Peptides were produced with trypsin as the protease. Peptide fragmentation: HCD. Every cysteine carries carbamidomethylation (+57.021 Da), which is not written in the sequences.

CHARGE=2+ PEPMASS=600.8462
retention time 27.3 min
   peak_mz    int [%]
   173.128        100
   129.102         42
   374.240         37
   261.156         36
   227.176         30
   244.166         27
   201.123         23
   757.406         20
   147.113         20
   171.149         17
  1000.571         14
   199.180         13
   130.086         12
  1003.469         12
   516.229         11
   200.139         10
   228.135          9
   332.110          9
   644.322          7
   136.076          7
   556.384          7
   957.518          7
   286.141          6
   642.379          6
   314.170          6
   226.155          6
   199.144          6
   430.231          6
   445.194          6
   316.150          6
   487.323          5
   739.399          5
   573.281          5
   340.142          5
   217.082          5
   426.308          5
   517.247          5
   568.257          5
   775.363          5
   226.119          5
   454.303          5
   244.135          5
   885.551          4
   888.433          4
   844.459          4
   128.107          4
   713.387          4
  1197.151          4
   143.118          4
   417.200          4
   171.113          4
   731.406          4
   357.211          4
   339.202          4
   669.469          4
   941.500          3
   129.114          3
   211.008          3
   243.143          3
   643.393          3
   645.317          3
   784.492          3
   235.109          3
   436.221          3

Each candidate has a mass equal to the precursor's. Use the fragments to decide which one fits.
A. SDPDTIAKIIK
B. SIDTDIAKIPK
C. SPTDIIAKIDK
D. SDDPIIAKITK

B, i.e. SIDTDIAKIPK. The counts of b and y ions that match are 2 for A, 12 for B, 2 for C and 1 for D.

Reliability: firm, 99%
Assigned peaks: 147.113 (y1+) | 244.166 (y2+) | 556.384 (y5+) | 669.469 (y6+) | 784.492 (y7+) | 885.551 (y8+) | 1000.571 (y9+) | 201.123 (b2+) | 316.150 (b3+) | 417.200 (b4+) | 645.317 (b6+) | 957.518 (b9+) | 129.102 (y1-H2O+) | 130.086 (y1-NH3+) | 226.155 (y2-H2O+) | 173.128 (a2+) | 332.110 (DTD internal) | 426.308 (IAKI internal) | 445.194 (IDTD internal)
Probably mixed in: VVDLMAHMASK (2+, m/z 601.31): 199.144 (b2+) | 314.170 (b3+) | 436.221 (y4+) | 573.281 (y5+) | 644.322 (y6+) | 775.363 (y7+) | 1003.469 (y9+)